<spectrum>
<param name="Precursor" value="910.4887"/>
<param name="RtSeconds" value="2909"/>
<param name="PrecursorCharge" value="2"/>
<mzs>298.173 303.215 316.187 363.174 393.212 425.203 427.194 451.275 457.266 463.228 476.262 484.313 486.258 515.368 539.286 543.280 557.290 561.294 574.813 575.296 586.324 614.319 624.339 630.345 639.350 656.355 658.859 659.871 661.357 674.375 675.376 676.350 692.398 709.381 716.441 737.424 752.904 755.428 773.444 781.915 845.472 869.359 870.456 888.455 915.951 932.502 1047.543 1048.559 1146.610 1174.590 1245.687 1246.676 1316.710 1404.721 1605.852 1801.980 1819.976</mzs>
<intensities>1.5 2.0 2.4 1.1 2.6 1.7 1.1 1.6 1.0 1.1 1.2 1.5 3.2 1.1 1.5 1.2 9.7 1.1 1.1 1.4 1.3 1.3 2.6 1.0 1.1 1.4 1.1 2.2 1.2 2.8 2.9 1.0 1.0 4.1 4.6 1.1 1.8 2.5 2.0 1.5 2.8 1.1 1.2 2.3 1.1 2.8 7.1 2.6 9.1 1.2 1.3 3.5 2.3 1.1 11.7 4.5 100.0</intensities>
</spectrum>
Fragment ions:
m/z 303.22: y2 +KR
m/z 515.37: y4 +VL
m/z 716.44: y6 +SN
m/z 845.47: y7 +E
m/z 932.50: y8 +S
m/z 1047.54: y9 +D
m/z 1146.61: y10 +V
m/z 1245.69: y11 +V
m/z 1316.71: y12 +A
m/z 658.86: y12^2
m/z 709.38: y13^2 +T
m/z 752.90: y14^2 +S
m/z 1605.85: y15 +T
m/z 316.19: b3 +TIT
m/z 575.30: b6 +STA
m/z 674.38: b7 +V
m/z 773.44: b8 +V
m/z 888.46: b9 +D
m/z 298.17: b3-18
m/z 486.26: b5-18
m/z 557.29: b6-18
m/z 656.36: b7-18
m/z 755.43: b8-18
m/z 870.46: b9-18
m/z 1819.98: precursor
Top candidate: TITSTAVVDSESNVLKR
Confidence: 0.99
Not ruled out: none
Chemical formula: C76H134N22O29
Calculated monoisotopic mass: 1818.9687 Da
Intensity explained: 78%
Protein: Outer membrane receptor proteins, mostly Fe transport (SAMN05444388_103225, A0A1M5KUY8)
Organism: Flavobacterium johnsoniae
Precursor neutral mass: 1818.963 Da
Order taken from the database: T1-I2, S12-N13, V14-L15, K16-R17

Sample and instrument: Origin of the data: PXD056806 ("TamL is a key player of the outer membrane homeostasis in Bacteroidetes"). Taxonomy: Flavobacterium johnsoniae. Experimental condition: medium: CYE medium. Proteins were digested with trypsin. Measured on timsTOF Pro.